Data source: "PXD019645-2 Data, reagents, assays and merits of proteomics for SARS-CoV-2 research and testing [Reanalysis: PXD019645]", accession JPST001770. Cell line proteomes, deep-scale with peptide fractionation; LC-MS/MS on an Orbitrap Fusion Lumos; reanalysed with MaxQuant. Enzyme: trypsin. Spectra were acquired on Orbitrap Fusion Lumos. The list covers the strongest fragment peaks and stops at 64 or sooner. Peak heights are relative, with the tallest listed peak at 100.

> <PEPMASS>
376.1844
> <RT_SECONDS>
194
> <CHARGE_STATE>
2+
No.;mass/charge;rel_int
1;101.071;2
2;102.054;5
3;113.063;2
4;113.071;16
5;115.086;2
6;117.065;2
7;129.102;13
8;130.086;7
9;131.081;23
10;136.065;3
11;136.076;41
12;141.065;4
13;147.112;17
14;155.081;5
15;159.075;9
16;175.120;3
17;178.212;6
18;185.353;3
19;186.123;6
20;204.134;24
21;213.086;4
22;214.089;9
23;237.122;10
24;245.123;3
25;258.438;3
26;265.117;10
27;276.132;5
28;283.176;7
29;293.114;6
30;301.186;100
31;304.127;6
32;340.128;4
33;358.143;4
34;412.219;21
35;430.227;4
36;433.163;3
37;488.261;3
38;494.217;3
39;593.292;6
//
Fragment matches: 102.054 (immonium E); 129.102 (y1-H2O); 130.086 (y1-NH3); 131.081 (a2); 136.076 (immonium Y); 141.065 (b2-H2O); 147.112 (y1); 155.081 (internal PG); 159.075 (b2); 186.123 (y2-H2O); 204.134 (y2); 237.122 (internal TY-CO); 265.117 (internal TY); 283.176 (y3-H2O); 293.114 (internal YE); 301.186 (y3); 304.127 (b3-H2O); 412.219 (y4-H2O); 430.227 (y4); 593.292 (y5)
Candidates, best first: {"GTYEPGK": "99%"}
Explained intensity: 80%; Bond coverage: 5 of 6; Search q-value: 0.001; Neutral mass: 750.354 Da